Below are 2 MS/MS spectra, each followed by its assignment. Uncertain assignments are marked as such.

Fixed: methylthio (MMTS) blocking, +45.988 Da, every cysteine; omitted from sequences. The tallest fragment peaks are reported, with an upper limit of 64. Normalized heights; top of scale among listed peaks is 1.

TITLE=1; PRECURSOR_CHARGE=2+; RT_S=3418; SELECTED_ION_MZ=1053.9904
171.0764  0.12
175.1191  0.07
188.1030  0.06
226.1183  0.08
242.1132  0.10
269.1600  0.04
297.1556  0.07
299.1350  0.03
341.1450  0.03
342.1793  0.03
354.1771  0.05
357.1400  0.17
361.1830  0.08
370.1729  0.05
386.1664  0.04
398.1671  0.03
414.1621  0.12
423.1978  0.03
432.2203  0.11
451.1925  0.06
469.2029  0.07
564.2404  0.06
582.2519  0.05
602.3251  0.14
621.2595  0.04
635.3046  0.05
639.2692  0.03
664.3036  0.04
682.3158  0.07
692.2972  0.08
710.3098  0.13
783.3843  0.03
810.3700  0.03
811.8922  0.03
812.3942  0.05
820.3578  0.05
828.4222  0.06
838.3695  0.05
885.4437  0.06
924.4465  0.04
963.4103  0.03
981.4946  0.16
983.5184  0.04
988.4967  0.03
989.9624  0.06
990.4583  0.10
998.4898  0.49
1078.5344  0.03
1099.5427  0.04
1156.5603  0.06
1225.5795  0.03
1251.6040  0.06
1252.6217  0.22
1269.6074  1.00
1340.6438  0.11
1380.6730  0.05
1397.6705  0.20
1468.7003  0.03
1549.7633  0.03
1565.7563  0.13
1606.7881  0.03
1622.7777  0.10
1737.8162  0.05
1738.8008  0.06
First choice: unknown

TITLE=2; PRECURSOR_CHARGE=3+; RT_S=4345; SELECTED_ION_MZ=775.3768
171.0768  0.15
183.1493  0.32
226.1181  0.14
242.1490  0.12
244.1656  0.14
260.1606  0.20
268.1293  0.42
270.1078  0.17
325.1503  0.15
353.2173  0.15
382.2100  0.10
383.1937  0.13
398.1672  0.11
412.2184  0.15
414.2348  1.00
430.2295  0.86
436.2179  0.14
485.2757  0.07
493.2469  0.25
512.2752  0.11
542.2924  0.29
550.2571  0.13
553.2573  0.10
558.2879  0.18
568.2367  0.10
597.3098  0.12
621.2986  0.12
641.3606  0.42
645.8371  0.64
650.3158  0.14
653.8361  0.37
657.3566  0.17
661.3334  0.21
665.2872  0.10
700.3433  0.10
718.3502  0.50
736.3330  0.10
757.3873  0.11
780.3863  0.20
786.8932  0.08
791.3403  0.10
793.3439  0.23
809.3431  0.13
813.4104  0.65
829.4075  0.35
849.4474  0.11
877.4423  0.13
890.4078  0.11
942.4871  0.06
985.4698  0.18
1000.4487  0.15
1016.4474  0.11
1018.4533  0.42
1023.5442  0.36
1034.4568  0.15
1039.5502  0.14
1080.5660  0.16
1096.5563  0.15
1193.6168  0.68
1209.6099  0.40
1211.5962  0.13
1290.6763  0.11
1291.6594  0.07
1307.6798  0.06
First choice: unknown

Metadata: The sample was obtained from Homo sapiens. Sample conditions: material: nuclear extract of leukemia cells; treatment: IgG control pull-down; extract: BRD4 immunopurification, on-bead digest. Protease: trypsin. MS/MS on Q Exactive, fragmentation by HCD.